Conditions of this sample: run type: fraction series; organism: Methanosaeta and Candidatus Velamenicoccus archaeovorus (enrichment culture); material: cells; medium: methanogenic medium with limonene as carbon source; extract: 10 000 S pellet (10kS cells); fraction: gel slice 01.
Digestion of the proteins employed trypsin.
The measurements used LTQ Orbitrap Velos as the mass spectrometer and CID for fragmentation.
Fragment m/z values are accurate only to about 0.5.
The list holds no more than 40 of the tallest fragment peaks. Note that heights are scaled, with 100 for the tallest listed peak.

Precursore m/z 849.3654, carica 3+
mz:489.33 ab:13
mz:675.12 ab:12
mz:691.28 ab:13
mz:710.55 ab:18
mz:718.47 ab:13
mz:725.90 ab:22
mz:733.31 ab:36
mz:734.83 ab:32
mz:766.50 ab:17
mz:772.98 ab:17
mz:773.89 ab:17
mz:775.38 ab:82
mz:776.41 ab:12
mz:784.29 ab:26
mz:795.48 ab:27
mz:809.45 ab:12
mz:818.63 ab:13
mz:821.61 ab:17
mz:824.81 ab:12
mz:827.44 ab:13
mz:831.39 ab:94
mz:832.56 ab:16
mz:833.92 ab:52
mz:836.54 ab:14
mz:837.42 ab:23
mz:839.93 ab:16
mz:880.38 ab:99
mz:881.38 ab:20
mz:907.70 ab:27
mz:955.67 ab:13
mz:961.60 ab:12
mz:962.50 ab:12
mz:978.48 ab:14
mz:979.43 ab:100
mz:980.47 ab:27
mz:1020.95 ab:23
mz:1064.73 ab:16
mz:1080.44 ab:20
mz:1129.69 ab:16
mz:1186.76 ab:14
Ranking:
1. GSEITDEVM[Oxidation]DSSNSVVFDEAENR - 0.90
Share of listed intensity explained: 70%
Cleavages seen: 11 of 22
Matched peaks: 489.33: y4, 691.28: b13(2+), 725.90: b14-H2O(2+), 733.31: y6, 734.83: b14(2+), 775.38: b15-H2O(2+), 784.29: b15(2+), 831.39: b8, 832.56: b8 M+1, 833.92: b16(2+), 880.38: y7, 881.38: y7 M+1, 907.70: b17(2+) or y16(2+), 962.50: y8-NH3, 978.48: b9, 979.43: y8, 980.47: y8 M+1, 1080.44: y19(2+), 1129.69: b21(2+), 1186.76: b22(2+)